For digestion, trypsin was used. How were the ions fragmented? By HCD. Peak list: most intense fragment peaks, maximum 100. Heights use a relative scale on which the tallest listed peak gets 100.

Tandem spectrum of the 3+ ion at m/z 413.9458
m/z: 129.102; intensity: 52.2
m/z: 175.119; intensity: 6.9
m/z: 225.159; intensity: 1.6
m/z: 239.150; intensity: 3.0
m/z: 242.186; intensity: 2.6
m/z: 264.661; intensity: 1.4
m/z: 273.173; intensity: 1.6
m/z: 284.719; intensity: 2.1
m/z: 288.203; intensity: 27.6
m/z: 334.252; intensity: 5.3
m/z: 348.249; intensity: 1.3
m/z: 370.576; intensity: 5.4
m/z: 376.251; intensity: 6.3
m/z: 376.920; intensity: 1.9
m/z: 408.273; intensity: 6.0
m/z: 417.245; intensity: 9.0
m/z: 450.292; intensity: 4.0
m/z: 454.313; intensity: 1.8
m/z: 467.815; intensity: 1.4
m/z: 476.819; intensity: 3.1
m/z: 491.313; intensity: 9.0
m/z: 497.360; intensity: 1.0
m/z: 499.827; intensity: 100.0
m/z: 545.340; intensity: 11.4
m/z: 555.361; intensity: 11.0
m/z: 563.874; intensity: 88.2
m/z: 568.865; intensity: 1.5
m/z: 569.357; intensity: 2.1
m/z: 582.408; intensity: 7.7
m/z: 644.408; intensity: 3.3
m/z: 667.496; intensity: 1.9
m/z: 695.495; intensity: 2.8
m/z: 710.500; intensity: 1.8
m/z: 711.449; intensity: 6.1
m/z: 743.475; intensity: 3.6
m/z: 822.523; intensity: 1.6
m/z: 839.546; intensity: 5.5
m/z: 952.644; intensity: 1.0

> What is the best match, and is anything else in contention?
LKVRVVKELR (very strong)

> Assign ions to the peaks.
499.827 y8^2+
563.874 y9^2+
288.203 y2
545.340 y4
555.361 y9-17^2+
417.245 y3
491.313 y8-17^2+
175.119 y1
376.251 y9^3+
408.273 p-17^3+
450.292 y7^2+
743.475 y6
644.408 y5
476.819 b8^2+
695.495 b6
242.186 b2
667.496 a6
454.313 int. VRVV
273.173 y4^2+
225.159 b2-17
264.661 y4-17^2+
467.815 b8-18^2+
348.249 b6^2+
497.360 b4